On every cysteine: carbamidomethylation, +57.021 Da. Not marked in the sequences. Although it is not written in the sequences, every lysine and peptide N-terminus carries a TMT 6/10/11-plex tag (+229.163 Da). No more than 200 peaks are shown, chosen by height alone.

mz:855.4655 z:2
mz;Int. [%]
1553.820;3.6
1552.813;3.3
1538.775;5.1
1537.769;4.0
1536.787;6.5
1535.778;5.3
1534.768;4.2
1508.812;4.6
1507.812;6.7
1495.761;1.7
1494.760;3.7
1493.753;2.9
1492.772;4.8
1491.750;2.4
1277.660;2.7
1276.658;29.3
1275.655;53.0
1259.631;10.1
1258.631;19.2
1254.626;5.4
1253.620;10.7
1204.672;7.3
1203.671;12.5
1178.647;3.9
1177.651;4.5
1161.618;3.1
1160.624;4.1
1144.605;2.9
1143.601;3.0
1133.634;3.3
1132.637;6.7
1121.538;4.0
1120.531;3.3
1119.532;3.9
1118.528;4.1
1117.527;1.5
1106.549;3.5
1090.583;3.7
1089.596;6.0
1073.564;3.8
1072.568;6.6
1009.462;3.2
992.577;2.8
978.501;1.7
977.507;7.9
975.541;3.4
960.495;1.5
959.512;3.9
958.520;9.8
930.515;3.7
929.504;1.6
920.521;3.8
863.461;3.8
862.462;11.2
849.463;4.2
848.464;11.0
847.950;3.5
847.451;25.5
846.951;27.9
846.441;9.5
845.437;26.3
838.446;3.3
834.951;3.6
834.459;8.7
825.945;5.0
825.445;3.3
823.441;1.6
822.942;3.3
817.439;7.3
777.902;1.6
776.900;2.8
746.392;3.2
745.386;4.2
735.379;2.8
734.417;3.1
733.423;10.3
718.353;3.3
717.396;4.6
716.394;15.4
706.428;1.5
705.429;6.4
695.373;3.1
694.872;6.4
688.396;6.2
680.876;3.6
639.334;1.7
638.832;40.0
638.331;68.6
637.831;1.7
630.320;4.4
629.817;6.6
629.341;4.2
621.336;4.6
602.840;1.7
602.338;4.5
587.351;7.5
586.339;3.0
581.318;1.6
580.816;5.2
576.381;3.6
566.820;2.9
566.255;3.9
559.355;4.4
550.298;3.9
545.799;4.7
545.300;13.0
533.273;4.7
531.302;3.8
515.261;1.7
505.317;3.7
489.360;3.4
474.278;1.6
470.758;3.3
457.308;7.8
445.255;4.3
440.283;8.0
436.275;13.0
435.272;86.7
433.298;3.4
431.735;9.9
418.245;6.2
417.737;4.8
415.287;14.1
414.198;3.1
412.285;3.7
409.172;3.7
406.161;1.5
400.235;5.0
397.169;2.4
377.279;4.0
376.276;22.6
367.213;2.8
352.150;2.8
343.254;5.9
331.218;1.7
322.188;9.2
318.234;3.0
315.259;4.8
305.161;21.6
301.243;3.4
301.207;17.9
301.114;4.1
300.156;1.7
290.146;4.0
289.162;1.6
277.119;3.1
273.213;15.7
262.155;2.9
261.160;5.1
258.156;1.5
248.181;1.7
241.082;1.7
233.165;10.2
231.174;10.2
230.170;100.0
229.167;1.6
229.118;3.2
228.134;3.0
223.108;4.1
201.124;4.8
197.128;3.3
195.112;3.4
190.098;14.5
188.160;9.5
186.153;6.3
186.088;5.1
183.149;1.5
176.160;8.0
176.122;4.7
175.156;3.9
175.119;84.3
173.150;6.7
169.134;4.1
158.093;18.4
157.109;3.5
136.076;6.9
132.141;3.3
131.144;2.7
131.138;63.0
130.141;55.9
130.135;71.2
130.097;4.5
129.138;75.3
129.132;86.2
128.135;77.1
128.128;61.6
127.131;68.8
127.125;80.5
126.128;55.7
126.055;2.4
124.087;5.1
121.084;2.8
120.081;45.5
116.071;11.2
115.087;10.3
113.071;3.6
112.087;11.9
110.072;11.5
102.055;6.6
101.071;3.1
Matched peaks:
y1 +R 175.119
y2 +F 322.188
y3 +L 435.272
y4 +D 550.298
y5 +A 621.336
y6 +N 735.379
y8 +EL 977.507
y9 +E 1106.549
y10 +F 1253.620
b1 +A 301.207
b2 +R 457.308
b4 +FE 733.423
b5 +E 862.462
b6 +L 975.541
b7 +N 1089.596
b7++ 545.300
b8 +A 1160.624
b8++ 580.816
b9 +D 1275.655
b9++ 638.331
b10++ +L 694.872
y1-H2O 157.109
y1-NH3 158.093
y2-NH3 305.161
y3-NH3 418.245
y4-NH3 533.273
y6-NH3 718.353
b2-NH3 440.283
b3-NH3 587.351
b4-NH3 716.394
b5-NH3 845.437
b6-NH3 958.520
b7-NH3 1072.568
b8-NH3 1143.601
b9-NH3 1258.631
b9-NH3++ 629.817
a1 273.213
a3 576.381
a4 705.429
a8 1132.637
prec-NH3++ 846.951
internal-NA 186.088
internal-DL-CO 201.124
internal-LN 228.134
internal-DL 229.118
internal-LF-CO 233.165
internal-LF 261.160
internal-FE 277.119
internal-ADL 300.156
internal-NAD 301.114
internal-FEE 406.161
internal-LNAD 414.198
imm. E 102.055
imm. R-NH3 112.087
imm. F 120.081
intact tag 230.170
reporter 126.128
reporter 127.125
reporter 127.131
reporter 128.128
reporter 128.135
reporter 129.132
reporter 129.138
reporter 130.135
reporter 130.141
reporter 131.138
reporter 131.144
imm. F 13C 121.084
reporter 13C 132.141
y1 13C 176.122
intact tag 13C 231.174
y3 13C 436.275
b7++ 13C 545.799
b8++ 13C 581.318
b9-NH3++ 13C 630.320
b9++ 13C 638.832
b9++ 13C2 639.334
b10++ 13C 695.373
a4 13C 706.428
b4-NH3 13C 717.396
b5-NH3 13C 846.441
prec-NH3++ 13C 847.451
prec-NH3++ 13C2 847.950
b5 13C 863.461
b7-NH3 13C 1073.564
a8 13C 1133.634
b8-NH3 13C 1144.605
b8 13C 1161.618
y10 13C 1254.626
b9-NH3 13C 1259.631
b9 13C 1276.658
b9 13C2 1277.660
Proposed peptide: ARFEELNADLFR - high, 99%
Formula: C74[13C]4H121N20[15N]O22 | Precursor error: +3.8 ppm | Intensity explained: 78% | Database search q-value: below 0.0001 | Precursor neutral mass: 1708.916 Da

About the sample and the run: The material is from Mus musculus. Sample conditions: material: skeletal muscle. The enzyme used for digestion was trypsin. Mass spectrometer: Q Exactive HF.